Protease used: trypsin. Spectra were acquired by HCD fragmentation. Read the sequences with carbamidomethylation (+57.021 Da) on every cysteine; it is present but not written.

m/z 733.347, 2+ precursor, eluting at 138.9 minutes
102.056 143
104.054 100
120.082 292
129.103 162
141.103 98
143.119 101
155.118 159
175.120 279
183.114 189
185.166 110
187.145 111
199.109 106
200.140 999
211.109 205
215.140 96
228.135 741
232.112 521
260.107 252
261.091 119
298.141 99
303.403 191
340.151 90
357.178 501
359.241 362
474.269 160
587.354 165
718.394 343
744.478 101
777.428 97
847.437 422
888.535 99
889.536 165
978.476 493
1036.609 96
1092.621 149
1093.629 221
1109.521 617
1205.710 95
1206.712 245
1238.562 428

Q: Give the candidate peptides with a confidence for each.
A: NLEMMEMIDALR (0.99)

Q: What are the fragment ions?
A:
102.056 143 immonium E
104.054 100 immonium M
120.082 292 unassigned
129.103 162 unassigned
141.103 98 unassigned
143.119 101 unassigned
155.118 159 unassigned
175.120 279 y1
183.114 189 unassigned
185.166 110 unassigned
187.145 111 unassigned
199.109 106 unassigned
200.140 999 a2
211.109 205 b2-17
215.140 96 unassigned
228.135 741 b2
232.112 521 unassigned
260.107 252 unassigned
261.091 119 internal EM
298.141 99 unassigned
303.403 191 unassigned
340.151 90 b3-17
357.178 501 b3
359.241 362 y3
474.269 160 y4
587.354 165 y5
718.394 343 y6
744.478 101 unassigned
777.428 97 unassigned
847.437 422 y7
888.535 99 unassigned
889.536 165 unassigned
978.476 493 y8
1036.609 96 unassigned
1092.621 149 unassigned
1093.629 221 unassigned
1109.521 617 y9
1205.710 95 unassigned
1206.712 245 unassigned
1238.562 428 y10

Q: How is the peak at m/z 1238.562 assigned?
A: The ion observed at m/z 1238.562 is y10. It represents the last 10 residues (EMMEMIDALR), charge 1+.

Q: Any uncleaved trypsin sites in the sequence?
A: Missed cleavages: none.

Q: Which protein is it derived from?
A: Probable cytochrome P450 12a5, mitochondrial (Cyp12a5, Q9VE01), residues 71 to 82.